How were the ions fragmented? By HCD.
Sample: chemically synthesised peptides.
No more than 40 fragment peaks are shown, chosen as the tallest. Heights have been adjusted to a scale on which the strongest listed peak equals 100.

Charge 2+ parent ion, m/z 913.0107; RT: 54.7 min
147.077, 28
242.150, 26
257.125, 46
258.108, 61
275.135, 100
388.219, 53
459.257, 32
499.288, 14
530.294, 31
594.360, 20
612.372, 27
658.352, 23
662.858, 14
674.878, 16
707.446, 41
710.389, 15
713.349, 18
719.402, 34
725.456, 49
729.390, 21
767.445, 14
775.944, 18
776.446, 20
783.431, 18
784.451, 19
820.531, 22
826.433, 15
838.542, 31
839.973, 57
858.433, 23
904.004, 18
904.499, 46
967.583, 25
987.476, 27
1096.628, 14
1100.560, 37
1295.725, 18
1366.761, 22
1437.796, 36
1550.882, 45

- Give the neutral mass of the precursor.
  First m/z − 1.00728, then × 2: 1824.007 Da.

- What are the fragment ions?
  y1 147.077, y2 275.135, y3 388.219, y4 459.257, y5 530.294, y6 658.352, y7 729.390, y8 858.433, y9 987.476, y10 1100.560, y14^2 784.451, b2 258.108, b4 499.288, b5 612.372, b6 725.456, b7 838.542, b8 967.583, b9 1096.628, b11 1295.725, b12 1366.761, b13 1437.796, b13^2 719.402, b14 1550.882, b14^2 775.944, b15^2 839.973, y2-H2O 257.125, b5-H2O 594.360, b6-H2O 707.446, b7-H2O 820.531, b12-H2O^2 674.878, prec-H2O^2 904.004, prec-NH3^2 904.499, int(LQ) 242.150, b14^2 iso1 776.446

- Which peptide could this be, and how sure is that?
  EQKLLILEEAQAALQQ, high

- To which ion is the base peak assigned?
  It is y2 at m/z 275.135: the last 2 residues (QQ), charge 1+.

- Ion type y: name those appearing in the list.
  y1, y2, y3, y4, y5, y6, y7, y8, y9, y10 and y14.

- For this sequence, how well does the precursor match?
  Expected m/z 913.0069; deviation +4.1 ppm.